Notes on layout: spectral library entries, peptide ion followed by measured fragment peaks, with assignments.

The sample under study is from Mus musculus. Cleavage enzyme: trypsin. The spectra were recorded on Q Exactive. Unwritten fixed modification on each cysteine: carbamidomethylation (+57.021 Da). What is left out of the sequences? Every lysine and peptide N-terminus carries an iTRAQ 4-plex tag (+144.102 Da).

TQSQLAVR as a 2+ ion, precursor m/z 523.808
101.071 (2) = immonium Q
145.108 (25) = whole tag
158.092 (7) = y1-NH3
163.119 (3)
175.119 (36) = y1
216.098 (4) = QS internal
218.162 (18) = a1
228.182 (2)
230.114 (4)
230.198 (4)
246.157 (11) = b1
257.161 (5) = y2-NH3
258.193 (10)
259.152 (3)
274.187 (4) = y2
286.151 (3)
291.215 (15)
328.197 (4) = y3-NH3
329.180 (3) = SQL internal
344.156 (2) = QSQ internal
345.224 (6) = y3
371.278 (4)
374.216 (4) = b2
388.268 (3)
400.219 (3) = SQLA internal
401.262 (3)
402.246 (5)
405.258 (4)
419.274 (5)
443.238 (3) = b3-H2O
445.204 (2)
458.309 (6) = y4
461.247 (4) = b3
478.276 (3)
499.337 (3)
501.794 (2)
514.801 (5) = p-H2O(2+)
515.296 (5) = p-NH3(2+)
529.322 (3)
530.305 (8)
547.333 (4)
561.312 (3) = a4
568.322 (2)
571.296 (6) = b4-H2O
586.369 (6) = y5
589.307 (19) = b4
657.381 (3)
658.364 (9)
673.400 (21) = y6
675.395 (5)
702.392 (13) = b5
773.425 (10) = b6
783.449 (4) = y7-H2O
784.434 (7) = y7-NH3
787.444 (2)
788.478 (11)
801.459 (34) = y7
858.480 (9)
884.494 (7)
885.481 (4)
901.478 (6)
901.559 (8)
902.504 (100)
913.493 (2)
Estimated confidence: confident, 99%

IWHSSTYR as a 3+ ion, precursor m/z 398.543
104.053 (7)
110.071 (76) = immonium H
120.081 (10)
130.065 (10)
136.076 (49) = immonium Y
145.108 (34) = whole tag
156.077 (5)
158.092 (16) = y1-NH3
159.092 (23) = immonium W
163.118 (4)
175.119 (43) = y1
202.130 (5)
206.092 (8)
208.643 (5)
222.102 (65)
225.098 (5)
230.198 (9) = a1
230.637 (5)
234.102 (14)
237.123 (12)
246.193 (5)
253.093 (6)
254.661 (8)
258.108 (5)
258.193 (10) = b1
259.152 (9)
268.658 (13)
273.134 (8)
274.152 (5)
276.170 (4)
277.172 (100)
279.123 (8)
291.170 (8) = b3(2+)
291.215 (70)
292.103 (9)
296.150 (8)
301.129 (8)
301.199 (4)
302.195 (4)
307.118 (6)
310.114 (10)
311.683 (5)
321.155 (16) = y2-NH3
324.145 (6)
332.241 (8)
333.188 (4)
338.182 (10) = y2
355.198 (4)
371.204 (4)
374.179 (35)
388.267 (4)
404.299 (9)
422.203 (4) = y3-NH3
439.230 (12) = y3
460.269 (5)
461.321 (4)
477.294 (22)
526.262 (22) = y4
577.273 (5)
595.285 (5) = y5-H2O
613.294 (30) = y5
614.354 (4)
651.343 (5)
677.268 (9)
Estimated confidence: confident, 99%